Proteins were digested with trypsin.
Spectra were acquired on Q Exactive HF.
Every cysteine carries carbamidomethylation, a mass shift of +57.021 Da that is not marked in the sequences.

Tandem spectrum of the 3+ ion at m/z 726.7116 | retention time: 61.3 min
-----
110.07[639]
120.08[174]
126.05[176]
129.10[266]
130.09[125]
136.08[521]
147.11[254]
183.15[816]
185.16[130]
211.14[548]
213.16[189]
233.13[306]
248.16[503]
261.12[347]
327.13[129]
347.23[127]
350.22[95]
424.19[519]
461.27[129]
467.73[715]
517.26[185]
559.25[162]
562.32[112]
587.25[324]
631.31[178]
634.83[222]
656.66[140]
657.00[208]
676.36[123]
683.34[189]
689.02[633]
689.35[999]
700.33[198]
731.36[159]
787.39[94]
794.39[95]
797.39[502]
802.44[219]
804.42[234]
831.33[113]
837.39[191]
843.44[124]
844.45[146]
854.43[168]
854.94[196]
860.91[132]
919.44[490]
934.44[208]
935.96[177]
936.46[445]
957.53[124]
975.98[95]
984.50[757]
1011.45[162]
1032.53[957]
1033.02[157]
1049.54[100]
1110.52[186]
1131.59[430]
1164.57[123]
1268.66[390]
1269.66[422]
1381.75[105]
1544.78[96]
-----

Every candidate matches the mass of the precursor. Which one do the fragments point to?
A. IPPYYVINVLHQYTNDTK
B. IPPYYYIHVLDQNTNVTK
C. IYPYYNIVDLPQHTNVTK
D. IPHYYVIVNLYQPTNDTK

It is B, IPPYYYIHVLDQNTNVTK. Matched b and y fragment ions: 8 for A, 20 for B, 7 for C and 5 for D.

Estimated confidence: firm, 99%
Fragment ions: 110.07 [H immonium]; 129.10 [y(1)-H2O]; 130.09 [y(1)-NH3]; 136.08 [Y immonium]; 147.11 [y(1)]; 183.15 [a(2)]; 185.16 [internal-VL-CO]; 211.14 [b(2)]; 213.16 [internal-VL]; 233.13 [internal-PY-CO]; 248.16 [y(2)]; 261.12 [internal-PY]; 327.13 [internal-YY]; 347.23 [y(3)]; 350.22 [internal-IHV]; 424.19 [internal-PYY]; 461.27 [y(4)]; 562.32 [y(5)]; 587.25 [internal-PYYY]; 634.83 [y(11)++]; 656.66 [y(16)+++]; 657.00 [y(16)+++ isotope]; 676.36 [y(6)]; 689.02 [y(17)+++]; 689.35 [y(17)+++ isotope]; 700.33 [internal-PYYYI]; 787.39 [y(7)-NH3]; 797.39 [b(6)]; 804.42 [y(7)]; 837.39 [internal-PYYYIH]; 854.43 [y(14)++]; 854.94 [y(14)++ isotope]; 919.44 [y(8)]; 935.96 [y(15)++]; 975.98 [y(16)-NH3++]; 984.50 [y(16)++]; 1032.53 [y(9)]; 1033.02 [y(17)++]; 1131.59 [y(10)]; 1268.66 [y(11)]; 1269.66 [y(11) isotope]; 1381.75 [y(12)]; 1544.78 [y(13)]